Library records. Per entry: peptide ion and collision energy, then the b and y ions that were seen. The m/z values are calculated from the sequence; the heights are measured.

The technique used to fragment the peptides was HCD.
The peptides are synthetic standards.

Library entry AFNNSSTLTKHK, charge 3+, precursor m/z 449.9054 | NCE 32
147.113  100 (y(1));
219.113  30 (b(2));
257.161  9 (y(4) 2+);
284.172  82 (y(2));
412.267  13 (y(3));
451.259  22 (y(8) 2+);
508.280  36 (y(9) 2+);
513.314  34 (y(4));
565.302  71 (y(10) 2+);
601.302  6 (b(11) 2+);
626.398  24 (y(5));
638.836  26 (y(11) 2+);
727.446  44 (y(6));
814.478  40 (y(7));
901.510  37 (y(8))

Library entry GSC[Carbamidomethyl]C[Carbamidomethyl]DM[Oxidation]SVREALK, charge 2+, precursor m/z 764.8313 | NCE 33
147.113  100 (y(1));
260.197  73 (y(2));
305.091  31 (b(3));
331.234  38 (y(3));
465.122  10 (b(4));
580.149  12 (b(5));
616.378  49 (y(5));
692.805  44 (y(11) 2+);
802.478  44 (y(7));
949.514  32 (y(8));
1064.541  19 (y(9));
1224.571  17 (y(10));
1269.466  40 (b(11));
1382.550  38 (b(12))

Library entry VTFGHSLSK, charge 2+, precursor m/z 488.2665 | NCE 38
147.113  56 (y(1));
201.123  48 (b(2));
234.145  42 (y(2));
286.164  7 (y(5) 2+);
314.674  13 (y(6) 2+);
347.229  19 (y(3));
388.208  21 (y(7) 2+);
415.214  14 (b(8) 2+);
434.261  70 (y(4));
438.732  12 (y(8) 2+);
542.272  21 (b(5));
571.320  37 (y(5));
628.341  100 (y(6));
775.410  54 (y(7));
876.457  37 (y(8))

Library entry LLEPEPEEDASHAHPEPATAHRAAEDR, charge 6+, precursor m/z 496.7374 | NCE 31
175.119  13 (y(1));
227.175  31 (b(2));
290.146  11 (y(2));
356.218  15 (b(3));
398.871  18 (y(11) 3+);
427.715  3 (y(7) 2+);
453.271  11 (b(4));
463.234  4 (y(8) 2+);
474.236  11 (y(13) 3+);
513.757  12 (y(9) 2+);
519.922  4 (y(14) 3+);
543.601  2 (y(15) 3+);
549.276  10 (y(10) 2+);
561.263  2 (y(5));
582.313  10 (b(5));
589.287  13 (y(16) 3+);
597.802  100 (y(11) 2+);
618.298  7 (y(17) 3+);
641.977  7 (y(18) 3+);
662.324  4 (y(12) 2+);
680.319  11 (y(19) 3+);
710.850  46 (y(13) 2+);
723.334  17 (y(20) 3+);
766.348  13 (y(21) 3+);
779.379  8 (y(14) 2+);
798.699  3 (y(22) 3+);
814.898  4 (y(15) 2+)

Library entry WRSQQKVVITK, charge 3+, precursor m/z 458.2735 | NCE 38
147.113  76 (y(1));
215.614  2 (b(3) 2+);
248.160  100 (y(2));
279.643  12 (b(4) 2+);
343.188  20 (b(2));
343.672  3 (b(5) 2+);
344.242  2 (y(6) 2+);
361.245  35 (y(3));
407.720  9 (b(6) 2+);
430.220  11 (b(3));
457.254  68 (b(7) 2+);
460.313  28 (y(4));
506.788  24 (b(8) 2+);
558.278  44 (b(4));
559.381  20 (y(5));
563.330  2 (b(9) 2+);
593.867  1 (y(10) 2+);
686.337  51 (b(5));
687.476  5 (y(6));
814.432  23 (b(6));
913.500  5 (b(7));
1012.569  3 (b(8))